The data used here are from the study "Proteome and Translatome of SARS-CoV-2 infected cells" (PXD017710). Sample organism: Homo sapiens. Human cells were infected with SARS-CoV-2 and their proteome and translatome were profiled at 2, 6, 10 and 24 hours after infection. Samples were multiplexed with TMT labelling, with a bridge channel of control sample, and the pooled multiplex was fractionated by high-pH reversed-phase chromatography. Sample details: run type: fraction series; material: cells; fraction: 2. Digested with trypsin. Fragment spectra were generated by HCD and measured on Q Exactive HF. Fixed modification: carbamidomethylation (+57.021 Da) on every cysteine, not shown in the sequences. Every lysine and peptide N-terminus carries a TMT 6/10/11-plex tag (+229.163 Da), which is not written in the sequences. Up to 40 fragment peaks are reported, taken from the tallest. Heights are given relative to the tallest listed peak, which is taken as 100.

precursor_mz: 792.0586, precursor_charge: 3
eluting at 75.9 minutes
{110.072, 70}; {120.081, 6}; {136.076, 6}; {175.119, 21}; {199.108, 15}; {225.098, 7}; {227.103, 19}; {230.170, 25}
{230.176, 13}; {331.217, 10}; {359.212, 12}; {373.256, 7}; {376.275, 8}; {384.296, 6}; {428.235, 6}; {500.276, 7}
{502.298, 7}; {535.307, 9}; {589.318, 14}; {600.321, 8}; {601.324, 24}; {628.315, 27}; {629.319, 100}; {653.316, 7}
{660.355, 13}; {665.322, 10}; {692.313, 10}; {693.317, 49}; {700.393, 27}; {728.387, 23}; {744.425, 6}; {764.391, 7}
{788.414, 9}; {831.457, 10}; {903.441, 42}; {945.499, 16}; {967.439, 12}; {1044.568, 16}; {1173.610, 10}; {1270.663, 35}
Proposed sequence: EM[Oxidation]FAQDHPEVNSLEEVVR
Estimated confidence: 99%
Formula: C99[13C]4H161N26[15N]O35S
Calculated mass: 2373.1474 Da
Share of listed intensity explained: 48%
From protein: NADP-dependent malic enzyme, mitochondrial (ME3, Q16798)
Residues: 387-404
Species: Homo sapiens
Measured neutral mass: 2373.154 Da
Order taken from the database: M2-F3, A4-D6, L13-E14
Fragment annotation:
| m/z | ion |
|---|---|
| 110.072 | imm. H |
| 120.081 | imm. F |
| 175.119 | y1+ |
| 230.170 | intact tag |
| 331.217 | a1+ |
| 359.212 | b1+ |
| 373.256 | y3+ |
| 502.298 | y4+ |
| 589.318 | b3-CH4SO+ |
| 653.316 | b3+ |
| 660.355 | b4-CH4SO+ |
| 744.425 | y6+ |
| 788.414 | b5-CH4SO+ |
| 831.457 | y7+ |
| 903.441 | b6-CH4SO+ |
| 945.499 | y8+ |
| 967.439 | b6+ |
| 1044.568 | y9+ |
| 1173.610 | y10+ |
| 1270.663 | y11+ |